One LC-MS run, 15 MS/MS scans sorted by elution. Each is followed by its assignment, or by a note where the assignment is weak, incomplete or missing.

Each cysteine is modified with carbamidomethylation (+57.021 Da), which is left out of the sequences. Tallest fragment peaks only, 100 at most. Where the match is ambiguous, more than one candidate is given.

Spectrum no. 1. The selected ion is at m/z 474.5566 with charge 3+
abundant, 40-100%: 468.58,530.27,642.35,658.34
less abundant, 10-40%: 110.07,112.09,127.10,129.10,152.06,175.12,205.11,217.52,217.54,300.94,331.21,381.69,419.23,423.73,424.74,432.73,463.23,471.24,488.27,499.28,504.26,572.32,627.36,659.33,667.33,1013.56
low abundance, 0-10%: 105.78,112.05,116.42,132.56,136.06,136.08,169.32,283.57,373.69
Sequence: unidentified

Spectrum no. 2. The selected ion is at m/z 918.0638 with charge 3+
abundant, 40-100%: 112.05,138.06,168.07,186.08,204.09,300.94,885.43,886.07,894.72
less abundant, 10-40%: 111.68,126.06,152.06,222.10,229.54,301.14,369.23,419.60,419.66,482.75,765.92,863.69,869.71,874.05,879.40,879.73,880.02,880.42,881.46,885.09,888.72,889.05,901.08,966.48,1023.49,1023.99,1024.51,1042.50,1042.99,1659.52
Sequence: no reliable match

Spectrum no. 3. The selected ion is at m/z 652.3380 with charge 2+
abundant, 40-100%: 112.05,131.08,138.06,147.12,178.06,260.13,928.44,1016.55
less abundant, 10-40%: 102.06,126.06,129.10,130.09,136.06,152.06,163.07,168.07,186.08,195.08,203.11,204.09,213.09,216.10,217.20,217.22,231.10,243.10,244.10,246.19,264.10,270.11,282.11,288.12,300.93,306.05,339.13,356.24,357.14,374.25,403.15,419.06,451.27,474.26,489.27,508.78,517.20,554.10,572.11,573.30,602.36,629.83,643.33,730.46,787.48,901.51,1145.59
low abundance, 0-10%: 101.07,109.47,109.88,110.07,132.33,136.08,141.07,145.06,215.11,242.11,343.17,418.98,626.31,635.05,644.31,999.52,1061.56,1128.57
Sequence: not identified

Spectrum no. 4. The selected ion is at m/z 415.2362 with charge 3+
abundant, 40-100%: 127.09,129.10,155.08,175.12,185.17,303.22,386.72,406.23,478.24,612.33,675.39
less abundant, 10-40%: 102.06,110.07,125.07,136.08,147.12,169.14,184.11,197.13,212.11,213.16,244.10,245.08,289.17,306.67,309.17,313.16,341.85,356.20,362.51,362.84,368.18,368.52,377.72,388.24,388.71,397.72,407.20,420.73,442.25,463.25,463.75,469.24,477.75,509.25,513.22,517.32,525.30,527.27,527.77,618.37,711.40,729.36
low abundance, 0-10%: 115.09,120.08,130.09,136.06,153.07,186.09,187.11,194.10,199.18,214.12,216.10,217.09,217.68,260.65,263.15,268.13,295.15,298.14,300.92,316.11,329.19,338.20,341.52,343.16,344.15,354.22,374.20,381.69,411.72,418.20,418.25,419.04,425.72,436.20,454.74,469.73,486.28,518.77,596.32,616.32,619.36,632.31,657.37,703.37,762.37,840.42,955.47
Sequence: none found

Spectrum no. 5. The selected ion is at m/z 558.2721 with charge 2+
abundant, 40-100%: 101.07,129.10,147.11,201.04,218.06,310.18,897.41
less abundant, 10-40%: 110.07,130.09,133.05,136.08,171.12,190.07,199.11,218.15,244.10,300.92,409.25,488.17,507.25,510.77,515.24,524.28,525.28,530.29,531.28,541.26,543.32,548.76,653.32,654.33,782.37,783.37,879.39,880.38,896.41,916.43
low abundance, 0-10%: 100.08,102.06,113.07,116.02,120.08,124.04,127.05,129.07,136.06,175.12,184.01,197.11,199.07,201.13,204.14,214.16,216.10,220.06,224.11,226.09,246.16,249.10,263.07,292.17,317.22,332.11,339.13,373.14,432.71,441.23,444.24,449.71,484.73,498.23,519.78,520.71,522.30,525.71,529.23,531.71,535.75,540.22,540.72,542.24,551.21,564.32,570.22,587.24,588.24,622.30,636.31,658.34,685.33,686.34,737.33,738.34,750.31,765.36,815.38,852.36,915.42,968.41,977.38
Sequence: no confident match

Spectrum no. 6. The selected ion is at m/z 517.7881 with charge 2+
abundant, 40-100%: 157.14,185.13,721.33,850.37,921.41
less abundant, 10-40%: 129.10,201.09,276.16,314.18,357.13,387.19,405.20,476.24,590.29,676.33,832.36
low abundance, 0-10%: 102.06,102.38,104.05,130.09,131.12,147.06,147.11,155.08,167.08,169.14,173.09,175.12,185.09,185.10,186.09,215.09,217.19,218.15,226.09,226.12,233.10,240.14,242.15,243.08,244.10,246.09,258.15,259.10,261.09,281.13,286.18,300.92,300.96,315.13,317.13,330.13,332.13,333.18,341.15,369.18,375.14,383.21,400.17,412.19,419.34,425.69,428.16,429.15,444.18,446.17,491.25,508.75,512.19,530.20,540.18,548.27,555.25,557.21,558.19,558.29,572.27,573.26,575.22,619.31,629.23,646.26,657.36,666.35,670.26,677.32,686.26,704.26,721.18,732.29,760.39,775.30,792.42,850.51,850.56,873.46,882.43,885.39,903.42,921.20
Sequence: unknown

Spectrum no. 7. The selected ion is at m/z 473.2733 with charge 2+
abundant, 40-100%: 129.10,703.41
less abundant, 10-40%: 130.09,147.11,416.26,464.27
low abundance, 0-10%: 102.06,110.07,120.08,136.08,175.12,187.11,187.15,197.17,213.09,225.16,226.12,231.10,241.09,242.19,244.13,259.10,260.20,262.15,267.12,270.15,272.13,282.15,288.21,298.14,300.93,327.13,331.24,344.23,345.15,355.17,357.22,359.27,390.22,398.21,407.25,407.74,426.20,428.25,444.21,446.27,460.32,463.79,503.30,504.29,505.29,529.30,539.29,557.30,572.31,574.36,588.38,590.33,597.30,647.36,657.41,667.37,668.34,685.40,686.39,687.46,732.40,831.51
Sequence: EEIKDAIK
P(correct): 98%
Close rivals: none in contention
Peak labels:
a1 102.06
y1-H2O 129.10
y1-NH3 130.09
y1 147.11
a2 231.10
b2-H2O 241.09
y2-H2O 242.19
b2 259.10
y2 260.20
y3 331.24
y6^2+ 344.23
y4-H2O 428.25
y4 446.27
parent-H2O^2+ 464.27
y5 574.36
b5-H2O 597.30
b6-H2O 668.34

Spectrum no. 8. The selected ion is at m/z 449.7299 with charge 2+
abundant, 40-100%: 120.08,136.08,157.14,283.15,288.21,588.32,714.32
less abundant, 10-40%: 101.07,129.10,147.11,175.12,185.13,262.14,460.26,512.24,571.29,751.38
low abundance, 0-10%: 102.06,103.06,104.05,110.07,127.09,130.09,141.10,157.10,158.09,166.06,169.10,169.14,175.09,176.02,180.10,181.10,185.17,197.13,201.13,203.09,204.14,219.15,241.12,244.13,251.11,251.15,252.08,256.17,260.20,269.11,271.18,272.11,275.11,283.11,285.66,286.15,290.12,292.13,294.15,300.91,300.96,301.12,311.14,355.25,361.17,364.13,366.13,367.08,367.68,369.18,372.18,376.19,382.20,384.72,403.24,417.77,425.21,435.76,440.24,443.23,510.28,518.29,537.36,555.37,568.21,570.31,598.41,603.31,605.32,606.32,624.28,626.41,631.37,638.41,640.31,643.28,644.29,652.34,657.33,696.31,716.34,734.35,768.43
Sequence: FYQGDIR
P(correct): 90%
Close rivals: none in contention
Peak labels:
imm(Q) 101.07
imm(F) 120.08
imm(Y) 136.08
y1-NH3 158.09
y1 175.12
y2-NH3 271.18
a2 283.15
y5-H2O^2+ 285.66
y2 288.21
internal-YQ 292.13
internal-QGD 301.12
b2 311.14
y6-NH3^2+ 367.68
y6^2+ 376.19
y3 403.24
y4-NH3 443.23
y4 460.26
y5-H2O 570.31
y5-NH3 571.29
y5 588.32
y6-NH3 734.35
y6 751.38

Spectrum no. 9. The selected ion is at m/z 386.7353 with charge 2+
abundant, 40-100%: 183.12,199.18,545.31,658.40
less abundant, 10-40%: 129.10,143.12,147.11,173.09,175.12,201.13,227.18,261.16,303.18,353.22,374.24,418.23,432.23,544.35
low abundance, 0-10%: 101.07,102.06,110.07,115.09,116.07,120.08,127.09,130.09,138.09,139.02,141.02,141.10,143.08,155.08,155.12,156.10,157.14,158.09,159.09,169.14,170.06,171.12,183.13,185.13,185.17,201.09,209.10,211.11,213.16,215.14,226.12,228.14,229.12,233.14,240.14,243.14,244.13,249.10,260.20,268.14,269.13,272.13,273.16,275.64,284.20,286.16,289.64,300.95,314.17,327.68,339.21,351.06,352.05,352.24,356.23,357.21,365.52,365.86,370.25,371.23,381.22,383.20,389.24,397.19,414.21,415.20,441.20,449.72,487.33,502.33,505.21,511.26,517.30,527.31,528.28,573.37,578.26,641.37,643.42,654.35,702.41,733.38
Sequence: EVGILNK
P(correct): 90%
Close rivals: none in contention
Peak labels:
a1 102.06
y1-H2O 129.10
y1-NH3 130.09
y1 147.11
a2 201.13
b2-H2O 211.11
b2 229.12
y2-NH3 244.13
y2 261.16
internal-GIL 284.20
y3-NH3 357.21
y3 374.24
b4-H2O 381.22
y4 487.33
y5 544.35
y6 643.42
Probable co-eluting peptide: AEALEIK, charge 2, m/z 387.23; its peaks: b2 201.09, y2 260.20, b3 272.13, y3 389.24, y4 502.33, y5 573.37, y6 702.41

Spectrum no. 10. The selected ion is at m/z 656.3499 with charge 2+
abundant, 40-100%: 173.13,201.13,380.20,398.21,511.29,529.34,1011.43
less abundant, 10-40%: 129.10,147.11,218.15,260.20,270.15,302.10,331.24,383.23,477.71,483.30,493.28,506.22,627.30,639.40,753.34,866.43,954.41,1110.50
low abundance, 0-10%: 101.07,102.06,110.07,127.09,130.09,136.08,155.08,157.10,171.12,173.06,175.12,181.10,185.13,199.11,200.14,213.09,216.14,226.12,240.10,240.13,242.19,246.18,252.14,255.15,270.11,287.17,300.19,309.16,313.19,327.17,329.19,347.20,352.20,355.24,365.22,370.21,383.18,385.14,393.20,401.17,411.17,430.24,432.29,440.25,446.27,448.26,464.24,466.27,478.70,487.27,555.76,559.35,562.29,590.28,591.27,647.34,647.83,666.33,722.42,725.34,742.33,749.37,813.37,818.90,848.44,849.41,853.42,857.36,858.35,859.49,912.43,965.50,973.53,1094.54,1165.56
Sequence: YM(ox)TRQGVLEAK
P(correct): 30%
Close rivals: YM(ox)TRQGLVEAK 15%
The peaks leave doubt about the order of one residue pair.
Peak labels, taking the likeliest candidate:
imm(Q) 101.07
imm(E) 102.06
y1-H2O 129.10
y1-NH3 130.09
imm(Y) 136.08
y1 147.11
y2-H2O 200.14
y2-NH3 201.13
y2 218.15
y3-H2O 329.19
y3 347.20
y5 559.35
parent-H2O^2+ 647.34
parent-NH3^2+ 647.83
b6 753.34
b8 965.50
b9 1094.54
Probable co-eluting peptide: DGEVVM(ox)FENTR, charge 2, m/z 656.81; its peaks: b2 173.06, y1 175.12, b3 302.10, b4 401.17, y5 666.33, y6 813.37, y7 912.43

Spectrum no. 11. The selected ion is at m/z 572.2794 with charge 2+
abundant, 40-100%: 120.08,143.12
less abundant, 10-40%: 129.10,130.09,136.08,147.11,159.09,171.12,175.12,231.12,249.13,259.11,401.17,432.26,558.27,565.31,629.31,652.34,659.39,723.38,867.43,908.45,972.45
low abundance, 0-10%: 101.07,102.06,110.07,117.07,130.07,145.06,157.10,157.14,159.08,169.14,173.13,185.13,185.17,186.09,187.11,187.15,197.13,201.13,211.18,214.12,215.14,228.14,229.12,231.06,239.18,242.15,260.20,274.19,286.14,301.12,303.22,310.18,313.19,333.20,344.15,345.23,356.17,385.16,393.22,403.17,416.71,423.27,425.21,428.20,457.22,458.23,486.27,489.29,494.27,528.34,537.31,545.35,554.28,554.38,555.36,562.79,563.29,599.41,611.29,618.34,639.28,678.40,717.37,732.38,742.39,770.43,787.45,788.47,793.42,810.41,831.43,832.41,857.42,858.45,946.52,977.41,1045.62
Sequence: EFGSADNYLK
P(correct): 98%
Close rivals: none in contention
Peak labels:
a1 102.06
imm(F) 120.08
y1-H2O 129.10
y1-NH3 130.09
imm(Y) 136.08
y1 147.11
a2 249.13
b2-H2O 259.11
y2 260.20
internal-ADN 301.12
b4-H2O 403.17
y3 423.27
y8-H2O^2+ 425.21
y4 537.31
y5 652.34
y6 723.38
y7 810.41
y8 867.43
Probable co-eluting peptide: GIDDIATM(ox)YK, charge 2, m/z 571.78; its peaks: b2 171.12, b3 286.14, y2 310.18, b4 401.17, y3 457.22, y4 558.27, y5 629.31, y6 742.39, y7 857.42, y8 972.45

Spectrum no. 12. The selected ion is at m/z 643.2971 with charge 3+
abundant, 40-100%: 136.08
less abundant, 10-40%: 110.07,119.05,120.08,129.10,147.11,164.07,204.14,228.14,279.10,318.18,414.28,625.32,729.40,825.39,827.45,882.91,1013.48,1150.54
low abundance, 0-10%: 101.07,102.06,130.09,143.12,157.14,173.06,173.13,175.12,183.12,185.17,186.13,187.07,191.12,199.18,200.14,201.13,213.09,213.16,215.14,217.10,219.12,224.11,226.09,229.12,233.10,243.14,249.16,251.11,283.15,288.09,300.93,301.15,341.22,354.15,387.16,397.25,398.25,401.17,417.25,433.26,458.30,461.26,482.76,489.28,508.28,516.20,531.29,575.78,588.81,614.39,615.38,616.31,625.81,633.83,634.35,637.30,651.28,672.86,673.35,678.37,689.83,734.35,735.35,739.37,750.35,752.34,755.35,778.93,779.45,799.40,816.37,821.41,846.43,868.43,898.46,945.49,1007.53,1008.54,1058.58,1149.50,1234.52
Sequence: none found

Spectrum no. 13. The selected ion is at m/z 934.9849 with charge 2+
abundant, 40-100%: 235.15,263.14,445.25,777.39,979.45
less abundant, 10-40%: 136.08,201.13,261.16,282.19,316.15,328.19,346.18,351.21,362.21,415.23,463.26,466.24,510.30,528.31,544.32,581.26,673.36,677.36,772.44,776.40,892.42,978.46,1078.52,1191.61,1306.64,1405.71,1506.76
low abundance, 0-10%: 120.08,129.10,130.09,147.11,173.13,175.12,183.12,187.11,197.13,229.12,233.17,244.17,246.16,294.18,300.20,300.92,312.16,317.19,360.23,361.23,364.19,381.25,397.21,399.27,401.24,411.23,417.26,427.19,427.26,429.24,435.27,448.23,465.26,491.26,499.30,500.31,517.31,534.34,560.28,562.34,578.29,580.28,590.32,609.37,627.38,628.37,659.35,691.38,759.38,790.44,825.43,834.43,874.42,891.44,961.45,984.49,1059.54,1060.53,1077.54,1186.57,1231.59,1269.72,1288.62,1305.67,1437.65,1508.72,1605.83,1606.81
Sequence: unknown

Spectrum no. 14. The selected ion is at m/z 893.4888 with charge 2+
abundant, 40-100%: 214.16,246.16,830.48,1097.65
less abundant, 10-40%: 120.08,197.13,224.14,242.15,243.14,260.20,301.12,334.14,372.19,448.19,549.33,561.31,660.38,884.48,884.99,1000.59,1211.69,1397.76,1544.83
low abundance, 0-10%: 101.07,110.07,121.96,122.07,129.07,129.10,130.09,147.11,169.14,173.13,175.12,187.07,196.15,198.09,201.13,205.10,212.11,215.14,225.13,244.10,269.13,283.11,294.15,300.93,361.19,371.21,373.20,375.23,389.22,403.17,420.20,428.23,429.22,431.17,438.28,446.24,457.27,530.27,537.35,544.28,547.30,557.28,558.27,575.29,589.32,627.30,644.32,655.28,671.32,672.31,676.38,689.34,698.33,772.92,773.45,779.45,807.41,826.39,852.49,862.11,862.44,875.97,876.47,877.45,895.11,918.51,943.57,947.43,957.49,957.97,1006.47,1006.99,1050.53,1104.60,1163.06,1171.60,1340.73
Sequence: QIFGENPGLGLVLSDAR
P(correct): 99%
Close rivals: none in contention
Peak labels:
a1 101.07
imm(F) 120.08
internal-LS-CO 173.13
y1 175.12
internal-GE 187.07
internal-LS 201.13
internal-FG 205.10
internal-NP 212.11
a2 214.16
b2-H2O 224.14
b2-NH3 225.13
b2 242.15
internal-EN 244.10
y2 246.16
internal-NPG 269.13
internal-GEN-H2O 283.11
internal-GEN 301.12
internal-FGE 334.14
y3 361.19
b3-H2O 371.21
b3 389.22
b4-H2O 428.23
b4-NH3 429.22
internal-PGLGL 438.28
b4 446.24
internal-FGEN 448.19
internal-PGLGLV 537.35
y5-NH3 544.28
a5 547.30
y11^2+ 549.33
b5-H2O 557.28
y5 561.31
b5 575.29
y6 660.38
b6-H2O 671.32
b6-NH3 672.31
b6 689.34
y15^2+ 772.92
y8 830.48
parent-H2O^2+ 884.48
parent-H2O^2+ iso1 884.99
y9 943.57
y10 1000.59
y11 1097.65
y12 1211.69
y13 1340.73
y14 1397.76
y15 1544.83

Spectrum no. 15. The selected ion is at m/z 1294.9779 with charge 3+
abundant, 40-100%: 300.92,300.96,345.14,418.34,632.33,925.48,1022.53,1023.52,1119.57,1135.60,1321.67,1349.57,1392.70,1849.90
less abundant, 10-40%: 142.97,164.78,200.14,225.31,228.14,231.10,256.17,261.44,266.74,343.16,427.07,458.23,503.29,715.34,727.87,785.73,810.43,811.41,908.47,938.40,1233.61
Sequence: no peptide assigned

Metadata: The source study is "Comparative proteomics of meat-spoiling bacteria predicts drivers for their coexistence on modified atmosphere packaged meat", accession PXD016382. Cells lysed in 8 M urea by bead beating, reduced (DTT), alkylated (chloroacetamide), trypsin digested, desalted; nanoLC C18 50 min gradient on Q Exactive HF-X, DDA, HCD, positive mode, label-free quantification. The peptides result from digestion with trypsin. The fragmentation method was HCD, and the measurements were made on Q Exactive HF-X.